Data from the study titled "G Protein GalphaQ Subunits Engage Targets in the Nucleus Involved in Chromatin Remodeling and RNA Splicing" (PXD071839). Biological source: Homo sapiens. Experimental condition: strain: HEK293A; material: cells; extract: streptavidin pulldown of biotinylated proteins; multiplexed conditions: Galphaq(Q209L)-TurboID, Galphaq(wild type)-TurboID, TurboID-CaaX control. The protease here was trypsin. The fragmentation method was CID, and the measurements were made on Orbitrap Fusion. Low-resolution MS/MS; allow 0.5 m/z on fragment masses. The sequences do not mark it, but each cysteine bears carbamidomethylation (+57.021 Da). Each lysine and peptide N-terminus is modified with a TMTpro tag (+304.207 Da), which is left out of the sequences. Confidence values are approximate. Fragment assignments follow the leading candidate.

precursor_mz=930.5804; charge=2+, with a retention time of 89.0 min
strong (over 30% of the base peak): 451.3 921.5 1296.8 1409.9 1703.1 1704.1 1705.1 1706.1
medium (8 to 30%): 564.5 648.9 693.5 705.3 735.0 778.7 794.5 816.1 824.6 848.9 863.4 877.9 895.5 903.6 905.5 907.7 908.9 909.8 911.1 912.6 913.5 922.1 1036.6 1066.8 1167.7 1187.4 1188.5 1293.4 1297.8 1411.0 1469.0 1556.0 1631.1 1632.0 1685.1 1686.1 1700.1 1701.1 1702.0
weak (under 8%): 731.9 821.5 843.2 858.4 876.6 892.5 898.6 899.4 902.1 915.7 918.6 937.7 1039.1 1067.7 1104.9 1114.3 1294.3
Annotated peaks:
m/z 451.3: y1+
m/z 564.5: y2+
m/z 648.9: b6++
m/z 693.5: y3+
m/z 735.0: y7++
m/z 794.5: y4+
m/z 824.6: b2+
m/z 905.5: y5-H2O+
m/z 921.5: prec-H2O++
m/z 937.7: b3+
m/z 1036.6: y6+
m/z 1066.8: b4+
m/z 1067.7: b4+ M+1
m/z 1167.7: b5+
m/z 1296.8: b6+
m/z 1297.8: b6+ M+1
m/z 1409.9: b7+
m/z 1411.0: b7+ M+1
m/z 1469.0: y7+
Interpretation: SKIETEIK
Estimated confidence: high
Chemical formula: C65[13C]21H149N13[15N]6O24
Precursor error: -4.7 ppm
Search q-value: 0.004
Source protein: Calcyclin-binding protein (CACYBP, Q9HB71)
Organism: Homo sapiens
Observed mass: 1859.146 Da
Order not shown by the fragments: none